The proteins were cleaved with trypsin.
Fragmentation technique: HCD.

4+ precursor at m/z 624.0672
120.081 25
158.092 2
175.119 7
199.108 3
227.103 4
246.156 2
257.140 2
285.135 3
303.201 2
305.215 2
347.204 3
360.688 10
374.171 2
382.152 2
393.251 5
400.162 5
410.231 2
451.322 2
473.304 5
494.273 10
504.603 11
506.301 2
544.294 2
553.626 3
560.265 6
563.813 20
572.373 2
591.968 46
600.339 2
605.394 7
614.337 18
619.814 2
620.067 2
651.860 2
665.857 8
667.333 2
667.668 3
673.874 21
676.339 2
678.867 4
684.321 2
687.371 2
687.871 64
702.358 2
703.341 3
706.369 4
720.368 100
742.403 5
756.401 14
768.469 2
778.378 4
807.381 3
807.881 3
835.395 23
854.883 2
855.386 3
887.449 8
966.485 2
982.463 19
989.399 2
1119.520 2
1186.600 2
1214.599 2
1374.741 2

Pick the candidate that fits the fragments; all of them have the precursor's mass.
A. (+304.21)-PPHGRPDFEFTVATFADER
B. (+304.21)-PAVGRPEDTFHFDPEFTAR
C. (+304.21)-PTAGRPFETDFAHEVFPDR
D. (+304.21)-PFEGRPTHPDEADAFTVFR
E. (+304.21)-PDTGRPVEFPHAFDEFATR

B. Totals of matched b and y ions: 2 for A, 26 for B, 1 for C, 1 for D and 4 for E.

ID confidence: 99%
Fragment annotation: 720.368 = y6; 687.871 = b10++; 591.968 = b13+++; 120.081 = immonium F; 835.395 = y7; 563.813 = b8++; 982.463 = y8; 614.337 = b9++; 756.401 = b11++; 504.603 = b11+++; 360.688 = y6++; 494.273 = y4; 887.449 = b13++; 175.119 = y1; 560.265 = y9++; 393.251 = b5++; 400.162 = int HFD; 473.304 = b2; 227.103 = int PE; 678.867 = b10-H2O++; 667.668 = b15+++ M+1; 285.135 = int FH; 855.386 = y14++ M+1; 199.108 = int PE-CO; 553.626 = b12+++; 703.341 = y6-NH3; 347.204 = y3; 667.333 = b15+++; 1119.520 = y9; 572.373 = b3; 684.321 = y11++; 257.140 = int FH-CO; 854.883 = y14++; 158.092 = y1-NH3; 619.814 = parent-NH3++++; 702.358 = y6-H2O; 374.171 = int PEF; 1374.741 = b10; 246.156 = y2; 506.301 = b7++; 620.067 = parent-NH3++++ M+1; 305.215 = intact tag; 768.469 = b5-NH3